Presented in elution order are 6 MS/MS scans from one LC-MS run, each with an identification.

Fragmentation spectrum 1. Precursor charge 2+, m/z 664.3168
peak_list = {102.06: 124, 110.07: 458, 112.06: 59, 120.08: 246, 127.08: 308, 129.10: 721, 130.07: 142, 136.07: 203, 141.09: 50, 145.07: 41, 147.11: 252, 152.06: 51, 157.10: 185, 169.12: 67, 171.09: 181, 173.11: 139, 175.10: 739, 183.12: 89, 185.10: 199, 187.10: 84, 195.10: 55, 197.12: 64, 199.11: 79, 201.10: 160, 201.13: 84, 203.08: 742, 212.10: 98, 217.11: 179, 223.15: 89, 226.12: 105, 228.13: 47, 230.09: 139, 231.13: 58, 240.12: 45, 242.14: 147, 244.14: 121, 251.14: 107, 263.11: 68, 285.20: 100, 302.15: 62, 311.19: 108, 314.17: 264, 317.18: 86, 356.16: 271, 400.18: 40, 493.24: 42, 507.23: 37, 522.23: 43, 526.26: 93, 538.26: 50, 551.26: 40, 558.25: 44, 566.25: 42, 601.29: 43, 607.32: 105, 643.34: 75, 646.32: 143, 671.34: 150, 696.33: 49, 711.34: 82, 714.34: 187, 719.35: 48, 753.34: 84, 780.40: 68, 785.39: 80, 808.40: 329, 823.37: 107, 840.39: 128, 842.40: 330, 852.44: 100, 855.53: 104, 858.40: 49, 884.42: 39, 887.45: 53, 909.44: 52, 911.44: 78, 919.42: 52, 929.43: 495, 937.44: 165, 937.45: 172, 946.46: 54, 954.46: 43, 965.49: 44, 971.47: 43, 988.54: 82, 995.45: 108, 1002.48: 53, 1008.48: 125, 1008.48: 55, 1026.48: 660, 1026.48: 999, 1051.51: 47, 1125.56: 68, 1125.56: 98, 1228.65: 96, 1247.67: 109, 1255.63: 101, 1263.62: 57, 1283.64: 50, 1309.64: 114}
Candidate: AMVPSGASTGIHEA, very high
Calculated monoisotopic mass: 1326.6238 Da | Matched intensity: 29% | Order not shown by the fragments: A1-M2, S8-T9, G10-I11, H12-A14
Annotated peaks:
imm E: 102.06
imm H: 110.07
b2: 203.08
b3: 302.15
y3: 356.16
internal PSGAS: 400.18
y5: 526.26
y7-H2O: 696.33
y7: 714.34
y8: 785.39
y9: 842.40
y10: 929.43
b11-H2O: 954.46
y11-H2O: 1008.48
y11: 1026.48
y12: 1125.56

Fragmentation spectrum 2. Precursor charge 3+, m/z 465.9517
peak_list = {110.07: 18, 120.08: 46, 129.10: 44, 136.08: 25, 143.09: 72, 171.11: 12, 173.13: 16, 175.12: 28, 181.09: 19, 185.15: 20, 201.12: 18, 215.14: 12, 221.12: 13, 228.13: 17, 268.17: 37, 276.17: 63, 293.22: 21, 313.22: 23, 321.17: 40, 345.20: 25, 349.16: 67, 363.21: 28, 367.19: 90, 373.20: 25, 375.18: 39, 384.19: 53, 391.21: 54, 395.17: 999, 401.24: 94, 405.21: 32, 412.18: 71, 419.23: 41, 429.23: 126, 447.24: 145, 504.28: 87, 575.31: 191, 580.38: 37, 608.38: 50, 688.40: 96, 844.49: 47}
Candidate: LGGIPLGVIAVETR with an M+1 precursor, very high
Calculated monoisotopic mass: 1393.8293 Da | Matched intensity: 24% | Order not shown by the fragments: L1-G2, I4-L6
Annotated peaks:
b2: 171.11
y1: 175.12
b3: 228.13
internal GIP: 268.17
y2: 276.17
y3: 405.21
y4: 504.28
y5: 575.31
a7: 580.38
b7: 608.38
y6: 688.40
y8: 844.49

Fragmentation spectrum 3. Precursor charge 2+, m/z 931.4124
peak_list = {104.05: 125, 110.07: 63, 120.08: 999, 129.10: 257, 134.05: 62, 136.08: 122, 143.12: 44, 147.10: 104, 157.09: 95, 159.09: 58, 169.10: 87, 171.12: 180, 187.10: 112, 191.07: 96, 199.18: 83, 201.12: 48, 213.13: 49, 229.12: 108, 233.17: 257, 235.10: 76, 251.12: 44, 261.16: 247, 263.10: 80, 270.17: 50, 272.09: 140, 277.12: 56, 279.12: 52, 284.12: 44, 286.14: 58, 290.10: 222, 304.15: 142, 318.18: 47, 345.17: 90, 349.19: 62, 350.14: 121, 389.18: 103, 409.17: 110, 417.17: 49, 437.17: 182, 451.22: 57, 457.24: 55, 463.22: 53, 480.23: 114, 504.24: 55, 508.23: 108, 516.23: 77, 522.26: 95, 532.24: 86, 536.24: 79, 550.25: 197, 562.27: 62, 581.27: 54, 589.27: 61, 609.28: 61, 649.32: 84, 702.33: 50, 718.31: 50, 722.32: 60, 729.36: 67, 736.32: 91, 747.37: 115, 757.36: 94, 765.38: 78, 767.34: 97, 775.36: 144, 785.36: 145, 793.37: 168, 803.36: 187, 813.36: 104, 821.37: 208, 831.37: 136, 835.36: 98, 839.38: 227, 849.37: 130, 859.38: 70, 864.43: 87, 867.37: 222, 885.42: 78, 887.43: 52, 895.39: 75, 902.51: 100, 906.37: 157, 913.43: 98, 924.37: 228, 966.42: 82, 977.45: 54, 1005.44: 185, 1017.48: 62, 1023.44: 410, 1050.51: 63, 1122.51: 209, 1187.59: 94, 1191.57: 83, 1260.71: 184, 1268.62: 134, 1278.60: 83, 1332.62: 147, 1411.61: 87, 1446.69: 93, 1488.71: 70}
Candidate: GVMGYTEDAVVSSDFLGD, very high
Calculated monoisotopic mass: 1860.8088 Da | Matched intensity: 40% | Order not shown by the fragments: G1-Y5, E7-A9, S12-D14
Annotated peaks:
imm M: 104.05
imm F: 120.08
a2: 129.10
y1: 134.05
imm Y: 136.08
y2: 191.07
internal SSD-H2O: 272.09
y3-H2O: 286.14
internal SSD: 290.10
y3: 304.15
internal FLG: 318.18
internal SDF: 350.14
internal SSDF: 437.17
y4: 451.22
internal SDFL: 463.22
a5: 480.23
b5: 508.23
b6: 609.28
y8-H2O: 821.37
y8: 839.38
b9-H2O: 906.37
b9: 924.37
b10-H2O: 1005.44
b10: 1023.44
b11: 1122.51
b14: 1411.61

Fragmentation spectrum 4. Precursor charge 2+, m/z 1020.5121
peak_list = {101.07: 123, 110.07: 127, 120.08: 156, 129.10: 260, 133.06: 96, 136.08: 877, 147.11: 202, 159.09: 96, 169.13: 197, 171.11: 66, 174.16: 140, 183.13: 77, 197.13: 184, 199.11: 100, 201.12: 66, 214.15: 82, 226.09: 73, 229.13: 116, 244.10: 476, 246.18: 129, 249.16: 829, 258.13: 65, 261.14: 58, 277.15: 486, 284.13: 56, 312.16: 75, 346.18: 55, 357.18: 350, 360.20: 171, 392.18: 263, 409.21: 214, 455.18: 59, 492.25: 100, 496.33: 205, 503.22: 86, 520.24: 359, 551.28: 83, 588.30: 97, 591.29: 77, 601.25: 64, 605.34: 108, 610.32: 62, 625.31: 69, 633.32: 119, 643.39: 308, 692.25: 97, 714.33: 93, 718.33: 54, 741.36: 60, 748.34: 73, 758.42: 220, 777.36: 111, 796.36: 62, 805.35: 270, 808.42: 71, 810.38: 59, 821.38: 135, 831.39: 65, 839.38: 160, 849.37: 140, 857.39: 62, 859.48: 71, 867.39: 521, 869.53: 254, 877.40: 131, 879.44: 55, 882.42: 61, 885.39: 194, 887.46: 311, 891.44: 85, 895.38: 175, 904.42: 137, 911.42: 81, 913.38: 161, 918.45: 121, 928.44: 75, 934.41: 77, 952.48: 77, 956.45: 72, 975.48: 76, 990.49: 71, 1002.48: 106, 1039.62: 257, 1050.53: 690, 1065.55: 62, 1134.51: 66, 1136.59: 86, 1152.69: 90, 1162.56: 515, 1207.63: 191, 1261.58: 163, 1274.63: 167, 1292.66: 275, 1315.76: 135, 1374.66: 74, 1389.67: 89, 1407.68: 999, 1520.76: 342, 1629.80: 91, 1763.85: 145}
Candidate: YLDQIDELYEDFHIVK, high
Calculated monoisotopic mass: 2038.9888 Da | Matched intensity: 46% | Order not shown by the fragments: Y1-L2, H13-I14, V15-K16
Annotated peaks:
imm Q: 101.07
imm H: 110.07
imm F: 120.08
imm Y: 136.08
y2: 246.18
a2: 249.16
b2: 277.15
internal LDQ: 357.18
b3: 392.18
a4: 492.25
y4: 496.33
b4-NH3: 503.22
b4: 520.24
b5: 633.32
y5: 643.39
y6: 758.42
b7: 877.40
y14 2+: 882.42
y7: 887.46
b8: 990.49
y8: 1050.53
y10: 1292.66
y11-H2O: 1389.67
y11: 1407.68
y12: 1520.76
y14: 1763.85

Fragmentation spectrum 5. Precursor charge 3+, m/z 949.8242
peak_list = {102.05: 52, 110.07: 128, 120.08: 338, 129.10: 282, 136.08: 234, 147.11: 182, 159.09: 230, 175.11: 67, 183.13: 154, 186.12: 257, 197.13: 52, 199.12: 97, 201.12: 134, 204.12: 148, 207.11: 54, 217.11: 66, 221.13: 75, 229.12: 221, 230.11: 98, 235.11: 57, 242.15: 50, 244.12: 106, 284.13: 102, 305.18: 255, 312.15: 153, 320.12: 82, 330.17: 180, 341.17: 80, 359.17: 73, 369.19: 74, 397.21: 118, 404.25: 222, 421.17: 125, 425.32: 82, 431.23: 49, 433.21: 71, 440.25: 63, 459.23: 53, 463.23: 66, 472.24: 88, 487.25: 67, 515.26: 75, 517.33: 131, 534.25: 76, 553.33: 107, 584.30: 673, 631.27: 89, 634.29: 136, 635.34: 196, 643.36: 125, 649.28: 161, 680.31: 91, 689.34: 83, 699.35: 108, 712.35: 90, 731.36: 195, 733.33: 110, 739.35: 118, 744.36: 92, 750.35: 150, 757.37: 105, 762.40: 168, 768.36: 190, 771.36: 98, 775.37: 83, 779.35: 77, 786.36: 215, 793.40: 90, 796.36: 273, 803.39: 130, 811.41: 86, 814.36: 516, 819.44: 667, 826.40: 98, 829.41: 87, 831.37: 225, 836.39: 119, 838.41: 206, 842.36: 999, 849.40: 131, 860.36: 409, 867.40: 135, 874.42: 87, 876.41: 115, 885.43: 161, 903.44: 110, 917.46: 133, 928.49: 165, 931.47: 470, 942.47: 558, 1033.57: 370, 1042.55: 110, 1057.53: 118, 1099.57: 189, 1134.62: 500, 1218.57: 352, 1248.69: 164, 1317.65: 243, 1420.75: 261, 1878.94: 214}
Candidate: LPTAAVFDLGGGSTQIVFEPNFPPNEK with an M+2 precursor, high
Calculated monoisotopic mass: 2844.4334 Da | Matched intensity: 17% | Order not shown by the fragments: L1-V6, F7-G11, S13-I16, F18-E19, P20-N21, P24-K27
Annotated peaks:
imm F: 120.08
y8-NH3 2+: 463.23
y4: 487.25
b6: 553.33
y5: 584.30
y6: 731.36
y8: 942.47
b11: 1042.55
b12: 1099.57
y10: 1218.57
y11: 1317.65

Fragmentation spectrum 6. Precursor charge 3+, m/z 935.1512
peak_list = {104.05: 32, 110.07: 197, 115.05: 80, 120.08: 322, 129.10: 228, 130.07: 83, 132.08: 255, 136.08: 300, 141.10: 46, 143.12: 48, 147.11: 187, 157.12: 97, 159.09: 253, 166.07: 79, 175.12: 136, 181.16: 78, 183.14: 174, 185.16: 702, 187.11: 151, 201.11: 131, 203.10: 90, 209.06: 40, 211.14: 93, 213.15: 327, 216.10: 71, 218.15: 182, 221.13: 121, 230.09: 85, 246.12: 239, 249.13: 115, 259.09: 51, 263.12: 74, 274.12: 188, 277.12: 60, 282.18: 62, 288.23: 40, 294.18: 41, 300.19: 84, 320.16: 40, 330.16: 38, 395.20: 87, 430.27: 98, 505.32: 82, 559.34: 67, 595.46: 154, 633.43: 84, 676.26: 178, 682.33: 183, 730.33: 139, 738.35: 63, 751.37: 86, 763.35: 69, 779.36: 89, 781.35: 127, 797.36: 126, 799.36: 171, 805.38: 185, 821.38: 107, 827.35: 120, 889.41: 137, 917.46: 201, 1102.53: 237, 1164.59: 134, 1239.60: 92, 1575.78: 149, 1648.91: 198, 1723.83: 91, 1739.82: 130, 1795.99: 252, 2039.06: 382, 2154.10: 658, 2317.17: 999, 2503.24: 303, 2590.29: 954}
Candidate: LVSWYDNEFGYSTRVVDLVELVAK with an M+1 precursor, high
Calculated monoisotopic mass: 2801.4276 Da | Matched intensity: 48% | Order not shown by the fragments: L1-V2, N7-E8, G10-V19, E20-V22
Annotated peaks:
imm F: 120.08
y1-H2O: 129.10
imm Y: 136.08
y1: 147.11
imm W: 159.09
internal VS: 187.11
y2: 218.15
internal SW-CO: 246.12
internal SW: 274.12
internal EF: 277.12
b3-H2O: 282.18
b3: 300.19
y5: 559.34
y15: 1648.91
y16: 1795.99
y18: 2039.06
y19: 2154.10
y20: 2317.17
y21: 2503.24
y22: 2590.29

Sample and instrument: Proteins were subjected to digestion with trypsin.